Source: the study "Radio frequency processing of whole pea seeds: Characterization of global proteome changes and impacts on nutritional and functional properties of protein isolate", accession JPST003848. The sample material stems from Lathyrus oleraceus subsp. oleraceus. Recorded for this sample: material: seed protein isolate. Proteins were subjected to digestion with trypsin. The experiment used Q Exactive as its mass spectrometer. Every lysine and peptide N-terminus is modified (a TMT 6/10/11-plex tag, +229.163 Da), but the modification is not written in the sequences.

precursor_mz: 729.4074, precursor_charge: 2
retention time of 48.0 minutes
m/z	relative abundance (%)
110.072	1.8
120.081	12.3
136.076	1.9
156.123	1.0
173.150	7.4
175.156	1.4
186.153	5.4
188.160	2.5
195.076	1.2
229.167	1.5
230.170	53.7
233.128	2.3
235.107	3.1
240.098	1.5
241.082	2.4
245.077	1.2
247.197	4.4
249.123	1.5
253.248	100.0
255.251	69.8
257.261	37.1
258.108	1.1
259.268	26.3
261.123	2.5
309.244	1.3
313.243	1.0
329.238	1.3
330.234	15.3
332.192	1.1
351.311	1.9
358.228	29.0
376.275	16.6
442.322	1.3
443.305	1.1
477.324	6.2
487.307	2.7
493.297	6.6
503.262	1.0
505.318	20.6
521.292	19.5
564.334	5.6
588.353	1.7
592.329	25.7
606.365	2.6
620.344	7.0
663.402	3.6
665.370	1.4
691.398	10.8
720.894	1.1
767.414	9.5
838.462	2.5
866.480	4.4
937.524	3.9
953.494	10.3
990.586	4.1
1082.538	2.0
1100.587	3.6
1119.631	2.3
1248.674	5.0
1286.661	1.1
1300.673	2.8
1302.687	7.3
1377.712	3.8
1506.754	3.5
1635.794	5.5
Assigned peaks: 376.275 is y1 | 505.318 is y2 | 620.344 is y3 | 767.414 is y4 | 866.480 is y5 | 937.524 is y6 | 1100.587 is y7 | 358.228 is b1 | 521.292 is b2 | 592.329 is b3 | 691.398 is b4 | 838.462 is b5 | 953.494 is b6 | 1082.538 is b7 | 487.307 is y2-H2O | 330.234 is a1 | 493.297 is a2 | 564.334 is a3 | 663.402 is a4 | 720.894 is precursor-NH3 2+ | 120.081 is imm(F) | 136.076 is imm(Y) | 230.170 is intact tag
Call: QYAVFDEK
Confidence: very strong, 99%
Next best: nothing close
Mods: only the fixed ones; Matched intensity: 45%
Apparently also in the isolation window: HKEHEEEEEQEQEEDENPYVFEDNDFETK [z=6] - 477.324 is y2 | 606.365 is y3 | 990.586 is b4 | 1119.631 is b5 | 1248.674 is b6 | 1377.712 is b7 | 1506.754 is b8 | 1635.794 is b9